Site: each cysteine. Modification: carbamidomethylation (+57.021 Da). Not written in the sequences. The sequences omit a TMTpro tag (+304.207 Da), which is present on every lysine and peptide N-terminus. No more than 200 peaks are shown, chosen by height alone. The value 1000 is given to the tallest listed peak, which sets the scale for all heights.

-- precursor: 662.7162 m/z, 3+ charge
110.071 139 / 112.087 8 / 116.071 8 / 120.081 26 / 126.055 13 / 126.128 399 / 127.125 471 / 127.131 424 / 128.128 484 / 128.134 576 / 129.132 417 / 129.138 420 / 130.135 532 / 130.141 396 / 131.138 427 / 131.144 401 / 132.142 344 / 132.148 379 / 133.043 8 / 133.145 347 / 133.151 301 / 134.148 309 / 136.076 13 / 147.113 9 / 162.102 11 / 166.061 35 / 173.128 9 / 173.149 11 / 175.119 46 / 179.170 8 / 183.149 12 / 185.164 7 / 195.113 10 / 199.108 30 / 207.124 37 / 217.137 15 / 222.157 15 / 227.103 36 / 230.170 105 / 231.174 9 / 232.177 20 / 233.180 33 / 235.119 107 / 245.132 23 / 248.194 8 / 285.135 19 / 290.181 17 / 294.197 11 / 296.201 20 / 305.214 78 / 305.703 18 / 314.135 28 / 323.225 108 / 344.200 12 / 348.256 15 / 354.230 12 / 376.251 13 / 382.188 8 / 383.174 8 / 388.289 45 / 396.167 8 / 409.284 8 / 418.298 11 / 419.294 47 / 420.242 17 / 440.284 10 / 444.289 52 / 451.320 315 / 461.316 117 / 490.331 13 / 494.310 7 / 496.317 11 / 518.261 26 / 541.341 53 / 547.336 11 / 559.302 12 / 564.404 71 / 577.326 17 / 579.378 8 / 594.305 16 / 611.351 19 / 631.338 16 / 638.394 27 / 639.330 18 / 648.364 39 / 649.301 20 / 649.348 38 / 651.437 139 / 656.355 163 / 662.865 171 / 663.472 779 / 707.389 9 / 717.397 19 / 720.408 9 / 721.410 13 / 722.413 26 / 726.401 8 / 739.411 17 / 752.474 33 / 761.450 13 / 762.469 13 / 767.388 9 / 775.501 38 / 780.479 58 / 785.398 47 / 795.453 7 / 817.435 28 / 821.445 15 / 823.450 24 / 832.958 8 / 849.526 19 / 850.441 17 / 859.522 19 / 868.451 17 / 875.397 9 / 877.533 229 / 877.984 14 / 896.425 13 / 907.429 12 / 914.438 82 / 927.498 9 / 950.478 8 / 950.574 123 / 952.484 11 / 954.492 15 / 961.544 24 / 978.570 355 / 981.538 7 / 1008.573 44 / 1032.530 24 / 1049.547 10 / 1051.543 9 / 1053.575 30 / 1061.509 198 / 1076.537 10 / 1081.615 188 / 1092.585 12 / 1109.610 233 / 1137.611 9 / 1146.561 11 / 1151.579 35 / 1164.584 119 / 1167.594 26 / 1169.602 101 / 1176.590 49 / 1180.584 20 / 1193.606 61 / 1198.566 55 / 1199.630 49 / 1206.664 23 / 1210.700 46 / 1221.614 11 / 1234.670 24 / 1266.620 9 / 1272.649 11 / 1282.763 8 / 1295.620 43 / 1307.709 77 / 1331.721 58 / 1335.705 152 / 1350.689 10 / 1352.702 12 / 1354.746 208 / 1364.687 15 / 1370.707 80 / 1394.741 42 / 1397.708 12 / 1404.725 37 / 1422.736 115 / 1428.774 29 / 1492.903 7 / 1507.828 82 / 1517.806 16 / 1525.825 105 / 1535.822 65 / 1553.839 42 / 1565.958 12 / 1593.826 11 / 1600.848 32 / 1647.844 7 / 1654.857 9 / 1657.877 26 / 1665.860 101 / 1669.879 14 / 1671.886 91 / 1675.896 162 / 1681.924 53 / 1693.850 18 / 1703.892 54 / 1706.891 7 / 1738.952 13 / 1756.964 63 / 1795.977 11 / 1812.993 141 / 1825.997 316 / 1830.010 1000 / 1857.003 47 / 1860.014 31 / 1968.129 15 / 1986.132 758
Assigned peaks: 112.09 (Imm-R-NH3), 126.13 (reporter ion), 127.13 (reporter ion), 127.13 (reporter ion), 128.13 (reporter ion), 128.13 (reporter ion), 129.13 (reporter ion), 129.14 (reporter ion), 130.14 (reporter ion), 130.14 (reporter ion), 131.14 (reporter ion), 131.14 (reporter ion), 132.14 (reporter ion), 132.15 (reporter ion), 133.15 (reporter ion), 133.15 (reporter ion), 134.15 (reporter ion), 305.21 (whole tag), 314.14 (int PES), 451.32 (y1), 461.32 (b1), 518.26 (int PPPPE), 541.34 (b2-NH3), 564.40 (y2), 638.39 (b3-NH3), 649.30 (int PPPPEM), 651.44 (y3), 752.47 (b4), 762.47 (y4-H2O), 780.48 (y4), 849.53 (b5), 859.52 (y5-H2O), 877.53 (y5), 950.57 (a6), 961.54 (b6-NH3), 978.57 (b6), 1008.57 (y6), 1081.62 (a7), 1092.59 (b7-NH3), 1109.61 (b7), 1137.61 (y7), 1206.66 (b8), 1234.67 (y8), 1307.71 (a9), 1331.72 (y9), 1335.71 (b9), 1394.74 (a10), 1404.73 (b10-H2O), 1422.74 (b10), 1428.77 (y10), 1507.83 (y11-H2O), 1517.81 (b11-H2O), 1525.83 (y11), 1535.82 (b11), 1986.13 (p)
First choice: RPPPPEMPESLK
Confidence: 99%
Modified residues: only the fixed ones; Matched intensity: 61%; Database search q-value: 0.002; Protein: Solute carrier family 25 member 3 (Slc25a3, P16036); Precursor neutral mass: 1985.127 Da; Specificity: one end was not made by the enzyme; Order not shown by the fragments: none

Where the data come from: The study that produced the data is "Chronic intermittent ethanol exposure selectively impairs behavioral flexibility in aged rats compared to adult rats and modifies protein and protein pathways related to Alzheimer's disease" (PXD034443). Sample from Rattus norvegicus. Enzyme used for proteolysis: trypsin. The measurements were made on Q Exactive HF.